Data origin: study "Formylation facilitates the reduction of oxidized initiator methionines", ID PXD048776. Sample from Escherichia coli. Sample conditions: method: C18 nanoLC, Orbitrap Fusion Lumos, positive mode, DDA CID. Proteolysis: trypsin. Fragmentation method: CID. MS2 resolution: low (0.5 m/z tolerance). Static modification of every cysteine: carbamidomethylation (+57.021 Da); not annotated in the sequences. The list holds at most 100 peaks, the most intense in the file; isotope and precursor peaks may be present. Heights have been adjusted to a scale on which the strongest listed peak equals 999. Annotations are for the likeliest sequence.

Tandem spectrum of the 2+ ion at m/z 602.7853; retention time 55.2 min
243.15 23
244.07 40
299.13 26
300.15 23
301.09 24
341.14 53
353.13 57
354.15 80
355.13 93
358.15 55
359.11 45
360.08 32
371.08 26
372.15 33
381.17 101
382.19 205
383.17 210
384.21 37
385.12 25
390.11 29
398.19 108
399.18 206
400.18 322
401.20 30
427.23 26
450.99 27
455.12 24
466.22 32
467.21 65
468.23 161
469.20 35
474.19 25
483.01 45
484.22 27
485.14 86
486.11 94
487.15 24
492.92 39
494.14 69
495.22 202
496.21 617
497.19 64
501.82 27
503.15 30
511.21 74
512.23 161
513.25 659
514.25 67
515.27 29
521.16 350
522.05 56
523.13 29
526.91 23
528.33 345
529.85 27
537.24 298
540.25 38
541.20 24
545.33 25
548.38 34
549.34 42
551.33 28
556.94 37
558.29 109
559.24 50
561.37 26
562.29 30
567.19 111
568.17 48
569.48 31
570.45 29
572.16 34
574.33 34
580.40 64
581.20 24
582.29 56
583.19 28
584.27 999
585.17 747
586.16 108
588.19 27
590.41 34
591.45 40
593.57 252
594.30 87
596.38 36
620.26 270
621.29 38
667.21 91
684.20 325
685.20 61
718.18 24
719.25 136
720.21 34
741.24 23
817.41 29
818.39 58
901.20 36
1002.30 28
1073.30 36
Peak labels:
521.16  y5+
620.26  y6+
719.25  y7+
358.15  b3+
486.11  b5+
684.20  b7+
741.24  b8+
1002.30  b10+
503.15  y5-H2O+
398.19  b4-NH3+
468.23  b5-H2O+
567.19  b6-H2O+
667.21  b7-NH3+
593.57  precursor-H2O++
487.15  b5+ 13C
522.05  y5+ 13C
621.29  y6+ 13C
685.20  b7+ 13C
720.21  y7+ 13C
Candidates, best first:
1) NQDGAVVGCTAL (99%)
Modifications: only the fixed ones
Molecular formula: C48H81N15O19S
Calculated monoisotopic mass: 1203.5554 Da
Explained intensity: 22%
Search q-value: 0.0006
Protein's organism: Escherichia coli
Observed mass: 1203.556 Da
Cleavage: one end was not made by the enzyme